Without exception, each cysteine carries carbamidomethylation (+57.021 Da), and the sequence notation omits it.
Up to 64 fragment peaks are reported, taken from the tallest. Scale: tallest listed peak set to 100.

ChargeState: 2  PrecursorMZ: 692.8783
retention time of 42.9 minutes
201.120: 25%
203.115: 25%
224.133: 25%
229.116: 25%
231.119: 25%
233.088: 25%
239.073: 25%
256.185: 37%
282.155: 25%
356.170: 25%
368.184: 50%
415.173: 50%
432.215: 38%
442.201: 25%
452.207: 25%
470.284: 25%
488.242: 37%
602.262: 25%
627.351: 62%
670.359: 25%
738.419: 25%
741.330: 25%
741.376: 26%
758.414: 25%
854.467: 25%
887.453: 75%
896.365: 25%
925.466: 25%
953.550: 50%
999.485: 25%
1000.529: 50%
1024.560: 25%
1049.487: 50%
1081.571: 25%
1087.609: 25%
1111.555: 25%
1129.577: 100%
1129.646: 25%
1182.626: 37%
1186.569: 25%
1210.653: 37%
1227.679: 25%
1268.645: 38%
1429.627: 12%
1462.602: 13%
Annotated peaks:
b3-NH3: 368.184
y4: 432.215
b5: 627.351
b6: 741.376
y7: 758.414
b7: 854.467
y8: 887.453
b8: 953.550
y9: 1000.529
b9: 1024.560
b10: 1081.571
y10-H2O: 1111.555
y10: 1129.577
b11: 1210.653
y11-NH3: 1268.645
Plausible peptides:
- VRELENLVAGER [very high, 99%]
Elemental formula: C58H101N19O20 | Theoretical neutral mass: 1383.7470 Da | Bond coverage: 10 of 11 | Species: Oncorhynchus mykiss | Order taken from the database: V1-R2

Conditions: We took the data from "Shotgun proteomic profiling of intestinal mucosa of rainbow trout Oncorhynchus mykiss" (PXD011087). This sample is of Oncorhynchus mykiss origin. Experimental condition: material: posterior intestinal mucosa; treatment: Yersinia ruckeri biotype 1 (CSF007-82) bath exposure; time: 3 days post exposure; extract: FASP tryptic digest. Peptides were generated by digestion with trypsin. Run on TripleTOF 5600.